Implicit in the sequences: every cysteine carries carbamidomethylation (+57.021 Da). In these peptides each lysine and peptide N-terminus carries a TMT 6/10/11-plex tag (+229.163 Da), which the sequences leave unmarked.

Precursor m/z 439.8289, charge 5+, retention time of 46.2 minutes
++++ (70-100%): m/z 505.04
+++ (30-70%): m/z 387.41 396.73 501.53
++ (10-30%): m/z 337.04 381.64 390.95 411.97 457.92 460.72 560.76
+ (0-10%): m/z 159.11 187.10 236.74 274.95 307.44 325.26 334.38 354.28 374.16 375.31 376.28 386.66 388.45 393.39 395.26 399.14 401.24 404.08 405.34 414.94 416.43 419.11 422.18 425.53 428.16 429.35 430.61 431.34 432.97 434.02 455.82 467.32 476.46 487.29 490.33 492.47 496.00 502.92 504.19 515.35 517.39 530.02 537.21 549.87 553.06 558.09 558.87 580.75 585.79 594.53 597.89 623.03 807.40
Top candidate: WRVENSWGEDHGHK
How sure: 0.95
Modified residues: only the fixed ones; Chemical formula: C92[13C]8H145N27[15N]2O27; Calculated monoisotopic mass: 2194.1074 Da; Error: +0.3 ppm; From protein: Bleomycin hydrolase (BLMH, Q13867); Position in protein: 392-405; Taxon: Homo sapiens; Observed mass: 2194.108 Da
Assignments: 505.04 = y7++; 501.53 = b6++; 337.04 = y7+++; 457.92 = b5++; 411.97 = y5++; 476.46 = y6++; 594.53 = b7++; 159.11 = Imm-W; 597.89 = y8++; 623.03 = b8++; 376.28 = y1

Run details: The biological material was derived from Homo sapiens. Conditions of this sample: run type: fraction series; material: hiPSC-derived pancreatic endocrine cells and adult pancreatic islets (mixed in TMT pool); extract: basic pH reversed-phase peptide fraction. Peptides were produced with trypsin as the protease. Fragmentation by CID; spectra measured on Orbitrap Fusion. Fragments were measured at unit resolution, so match them within 0.5 m/z.